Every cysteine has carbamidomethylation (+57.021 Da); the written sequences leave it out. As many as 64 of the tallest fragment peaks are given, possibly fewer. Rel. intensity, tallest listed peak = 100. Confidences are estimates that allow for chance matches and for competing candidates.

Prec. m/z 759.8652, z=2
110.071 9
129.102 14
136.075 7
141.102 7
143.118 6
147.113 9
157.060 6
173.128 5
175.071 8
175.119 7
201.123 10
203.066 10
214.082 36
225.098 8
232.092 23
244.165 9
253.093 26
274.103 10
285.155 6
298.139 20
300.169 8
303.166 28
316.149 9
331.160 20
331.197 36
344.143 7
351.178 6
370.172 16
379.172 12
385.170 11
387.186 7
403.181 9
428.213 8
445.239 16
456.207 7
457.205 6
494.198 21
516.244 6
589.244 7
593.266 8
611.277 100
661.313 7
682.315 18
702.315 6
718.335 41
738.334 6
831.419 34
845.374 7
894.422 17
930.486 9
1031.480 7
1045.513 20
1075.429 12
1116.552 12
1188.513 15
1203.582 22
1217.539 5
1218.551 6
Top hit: DSLSADVLGSENPSK
Certainty: 99%
Mass error: -3.3 ppm
Share of listed intensity explained: 39%
Backbone bonds with an ion: 11 of 14
Protein match: Nuclear pore complex protein Nup85 (NUP85, Q9BW27)
Protein positions: 178-192
Species: Homo sapiens
Order taken from the database: D1-S2, S10-E11, P13-S14
Marked peaks:
110.071 9 ?
129.102 14 y1-H2O
136.075 7 ?
141.102 7 ?
143.118 6 ?
147.113 9 y1
157.060 6 ?
173.128 5 ?
175.071 8 a2
175.119 7 ?
201.123 10 ?
203.066 10 b2
214.082 36 ?
225.098 8 ?
232.092 23 ?
244.165 9 ?
253.093 26 ?
274.103 10 internal SAD
285.155 6 ?
298.139 20 b3-H2O
300.169 8 ?
303.166 28 ?
316.149 9 b3
331.160 20 ?
331.197 36 y3
344.143 7 ?
351.178 6 ?
370.172 16 ?
379.172 12 ?
385.170 11 b4-H2O
387.186 7 internal LSAD
403.181 9 b4
428.213 8 y4-NH3
445.239 16 y4
456.207 7 b5-H2O
457.205 6 ?
494.198 21 ?
516.244 6 ?
589.244 7 b6
593.266 8 ?
611.277 100 ?
661.313 7 y6
682.315 18 ?
702.315 6 ?
718.335 41 y7
738.334 6 ?
831.419 34 y8
845.374 7 ?
894.422 17 ?
930.486 9 y9
1031.480 7 ?
1045.513 20 y10
1075.429 12 ?
1116.552 12 y11
1188.513 15 ?
1203.582 22 y12
1217.539 5 ?
1218.551 6 ?

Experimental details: Sampled organism(s): Homo sapiens. The sample: clinical group: histologically normal; time: adult; material: B cells; extract: basic reversed-phase peptide fractionation; method: basic reversed-phase fractionation, LTQ Orbitrap Elite; fraction: 21. MS2 fragmentation method: HCD.